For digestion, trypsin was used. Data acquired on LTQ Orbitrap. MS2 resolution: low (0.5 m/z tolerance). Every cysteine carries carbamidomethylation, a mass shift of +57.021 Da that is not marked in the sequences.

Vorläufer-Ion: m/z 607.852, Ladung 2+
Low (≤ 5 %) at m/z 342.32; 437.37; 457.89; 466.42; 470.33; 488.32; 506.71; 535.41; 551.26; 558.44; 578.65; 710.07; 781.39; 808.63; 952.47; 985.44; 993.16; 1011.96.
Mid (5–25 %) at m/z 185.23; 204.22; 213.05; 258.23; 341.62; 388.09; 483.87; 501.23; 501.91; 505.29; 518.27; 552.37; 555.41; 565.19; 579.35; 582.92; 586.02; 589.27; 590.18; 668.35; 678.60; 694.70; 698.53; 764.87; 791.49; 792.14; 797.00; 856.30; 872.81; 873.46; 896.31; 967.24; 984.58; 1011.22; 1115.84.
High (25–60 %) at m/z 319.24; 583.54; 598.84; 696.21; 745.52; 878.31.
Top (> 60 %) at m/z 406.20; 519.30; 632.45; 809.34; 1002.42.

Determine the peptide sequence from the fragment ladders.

The precursor has m/z 607.852 and charge 2+, which gives a neutral mass of 1213.689 Da.

y ions read from the C-terminal end; the starting point is water plus a proton (19.018):
y2 204.22: +185.20 = tentatively A + N, or G + K/Q, order unknown
y3 319.24: +115.02 = D
y4 406.20: +86.96 = S
y5 519.30: +113.10 = L/I
y6 632.45: +113.15 = L/I
y7 745.52: +113.07 = L/I
y8 873.46: +127.94 = K/Q
y9 1002.42: +128.96 = E
Beyond the last y ion, up to the whole peptide (MH+): 212.28 = tentatively D + P, or L/I + V, order unknown

b series read N-terminus first; origin at a proton (1.007):
b2 213.05: +212.04 = tentatively D + P, or L/I + V, order unknown
b3 342.32: +129.27 = E
b4 470.33: +128.01 = K/Q
b5 583.54: +113.21 = L/I
b6 696.21: +112.67 = L/I
b7 809.34: +113.13 = L/I
b8 896.31: +86.97 = S
Last b ion to MH+ minus water: 300.38 = tentatively H + Y, or N + W, order unknown

That gives [gap 212.04]E(K/Q)LLLSD[gap 185.20]; these steps do not settle the rest. Read L as L or I.

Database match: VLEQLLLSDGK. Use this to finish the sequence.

The gap of 212.04 is VL, calculated 212.152.
The gap of 185.20 is GK, calculated 185.116.
Its calculated mass is 1213.692 Da, and the precursor gives 1213.689.

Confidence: near certain
Ion assignments:
185.23,a2
204.22,y2
213.05,b2
319.24,y3
342.32,b3
388.09,y4-H2O
406.20,y4
437.37,y8^2
470.33,b4
501.23,y5-H2O
501.91,y9^2
519.30,y5
558.44,y10^2
565.19,b5-H2O
583.54,b5
598.84,precursor-H2O^2
632.45,y6
668.35,a6
696.21,b6
745.52,y7
791.49,b7-H2O
809.34,b7
873.46,y8
896.31,b8
984.58,y9-H2O
1002.42,y9